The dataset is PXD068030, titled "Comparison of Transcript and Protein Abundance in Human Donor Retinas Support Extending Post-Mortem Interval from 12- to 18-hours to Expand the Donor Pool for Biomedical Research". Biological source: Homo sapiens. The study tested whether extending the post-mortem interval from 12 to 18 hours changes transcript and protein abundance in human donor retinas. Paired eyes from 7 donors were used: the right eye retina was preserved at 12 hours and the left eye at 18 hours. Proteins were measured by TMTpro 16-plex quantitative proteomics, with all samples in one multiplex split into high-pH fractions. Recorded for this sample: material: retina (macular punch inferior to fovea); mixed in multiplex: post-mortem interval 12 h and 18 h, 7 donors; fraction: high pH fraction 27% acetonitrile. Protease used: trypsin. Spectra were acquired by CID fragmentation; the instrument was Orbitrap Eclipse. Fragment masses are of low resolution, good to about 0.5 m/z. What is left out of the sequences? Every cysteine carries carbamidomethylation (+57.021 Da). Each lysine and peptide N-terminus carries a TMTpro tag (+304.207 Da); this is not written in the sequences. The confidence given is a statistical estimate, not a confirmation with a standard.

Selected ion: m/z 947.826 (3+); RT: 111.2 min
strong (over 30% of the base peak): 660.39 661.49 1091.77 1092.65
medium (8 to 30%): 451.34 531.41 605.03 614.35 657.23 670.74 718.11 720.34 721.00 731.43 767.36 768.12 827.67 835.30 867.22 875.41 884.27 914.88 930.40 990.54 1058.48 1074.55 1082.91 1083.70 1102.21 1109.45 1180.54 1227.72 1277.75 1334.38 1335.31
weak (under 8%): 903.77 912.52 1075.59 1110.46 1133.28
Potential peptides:
1) SDTTYLEILVNDVNDNAPQFLR - 60%
Peak annotations:
y_5 660.39
y_6 731.43
b_12++ 835.30
y_9 1074.55
y_9 13C 1075.59
b_17++ 1091.77
b_8 1227.72
b_20++ 1277.75
b_21++ 1334.38